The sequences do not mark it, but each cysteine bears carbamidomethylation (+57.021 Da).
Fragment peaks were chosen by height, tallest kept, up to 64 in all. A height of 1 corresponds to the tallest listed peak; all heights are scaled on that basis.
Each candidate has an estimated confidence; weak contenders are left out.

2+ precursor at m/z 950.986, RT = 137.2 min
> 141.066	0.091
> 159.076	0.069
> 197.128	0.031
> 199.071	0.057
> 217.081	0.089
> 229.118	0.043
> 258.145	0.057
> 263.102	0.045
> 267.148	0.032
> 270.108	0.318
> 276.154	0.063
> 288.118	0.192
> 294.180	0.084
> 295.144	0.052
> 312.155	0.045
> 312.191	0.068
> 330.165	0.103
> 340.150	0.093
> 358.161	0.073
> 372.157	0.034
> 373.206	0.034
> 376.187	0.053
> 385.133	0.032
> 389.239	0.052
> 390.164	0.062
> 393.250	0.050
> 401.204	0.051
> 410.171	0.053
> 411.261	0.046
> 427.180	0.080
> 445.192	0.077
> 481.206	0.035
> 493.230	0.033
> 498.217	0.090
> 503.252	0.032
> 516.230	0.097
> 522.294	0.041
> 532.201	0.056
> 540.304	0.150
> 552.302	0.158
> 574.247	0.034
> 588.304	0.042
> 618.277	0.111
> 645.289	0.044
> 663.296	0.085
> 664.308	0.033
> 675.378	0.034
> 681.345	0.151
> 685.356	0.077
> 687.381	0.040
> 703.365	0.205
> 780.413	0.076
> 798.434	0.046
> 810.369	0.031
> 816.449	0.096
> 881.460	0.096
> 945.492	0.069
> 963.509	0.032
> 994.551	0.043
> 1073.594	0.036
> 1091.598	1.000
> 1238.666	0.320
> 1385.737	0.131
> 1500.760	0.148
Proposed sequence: ASELDFFPLTVEYIEK, firm
Chemical formula: C90H133N17O28 | Matched intensity: 82% | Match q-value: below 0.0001 | Protein: Polyribonucleotide nucleotidyltransferase (pnp, Q6MMS2) | Taxon: Bdellovibrio bacteriovorus | Measured neutral mass: 1899.957 Da
Marked peaks: 276.154 [y2] | 389.239 [y3] | 552.302 [y4] | 681.345 [y5] | 780.413 [y6] | 881.460 [y7] | 994.551 [y8] | 1091.598 [y9] | 1238.666 [y10] | 1385.737 [y11] | 1500.760 [y12] | 159.076 [b2] | 288.118 [b3] | 401.204 [b4] | 516.230 [b5] | 663.296 [b6] | 810.369 [b7] | 258.145 [y2-H2O] | 1073.594 [y9-H2O] | 141.066 [b2-H2O] | 270.108 [b3-H2O] | 498.217 [b5-H2O] | 645.289 [b6-H2O] | 373.206 [a4] | 199.071 [SE-H2O internal] | 217.081 [SE internal] | 229.118 [LD internal] | 263.102 [DF internal] | 267.148 [FF-CO internal] | 294.180 [PLT-H2O internal] | 295.144 [FF internal] | 312.155 [SEL-H2O internal] | 312.191 [PLT internal] | 330.165 [SEL internal] | 340.150 [ELD-H2O internal] | 358.161 [ELD internal] | 376.187 [LDF internal] | 410.171 [DFF internal] | 411.261 [PLTV internal] | 445.192 [SELD internal] | 493.230 [TVEY internal] | 540.304 [PLTVE internal] | 703.365 [PLTVEY internal]

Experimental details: The protease used was trypsin. Note that fragmentation was by HCD.